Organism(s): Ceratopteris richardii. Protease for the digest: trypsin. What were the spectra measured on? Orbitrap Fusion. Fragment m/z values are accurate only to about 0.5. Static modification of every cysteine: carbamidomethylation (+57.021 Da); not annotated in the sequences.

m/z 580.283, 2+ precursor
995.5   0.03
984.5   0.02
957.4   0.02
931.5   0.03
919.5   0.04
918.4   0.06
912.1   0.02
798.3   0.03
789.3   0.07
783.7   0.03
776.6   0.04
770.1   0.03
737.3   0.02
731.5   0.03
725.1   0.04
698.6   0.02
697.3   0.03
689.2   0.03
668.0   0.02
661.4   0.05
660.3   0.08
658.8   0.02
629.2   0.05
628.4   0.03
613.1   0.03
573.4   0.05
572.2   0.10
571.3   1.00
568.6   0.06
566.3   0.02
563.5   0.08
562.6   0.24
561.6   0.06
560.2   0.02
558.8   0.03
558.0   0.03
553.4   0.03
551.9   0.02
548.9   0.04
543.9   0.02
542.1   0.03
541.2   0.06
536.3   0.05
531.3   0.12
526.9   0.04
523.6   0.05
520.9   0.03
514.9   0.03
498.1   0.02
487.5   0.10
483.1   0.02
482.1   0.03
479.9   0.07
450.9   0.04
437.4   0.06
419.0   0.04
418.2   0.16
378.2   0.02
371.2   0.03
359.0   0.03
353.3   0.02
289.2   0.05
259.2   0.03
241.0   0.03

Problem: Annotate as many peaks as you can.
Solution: 289.2: y2 +NR, 418.2: y3 +E, 531.3: y4 +I, 660.3: y5 +E, 789.3: y6 +E, 918.4: y7 +E, 371.2: b3 +QLE, 629.2: b5 +EE, 571.3: parent-H2O(2+), 419.0: y3 isotope, 919.5: y7 isotope

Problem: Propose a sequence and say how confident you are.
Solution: QLEEEIENR
Est. probability: 0.99

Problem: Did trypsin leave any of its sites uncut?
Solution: Zero.

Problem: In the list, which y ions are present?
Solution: y2, y3, y4, y5, y6 and y7.

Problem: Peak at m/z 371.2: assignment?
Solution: The ion observed at m/z 371.2 is b3. It represents the first 3 residues (QLE), charge 1+.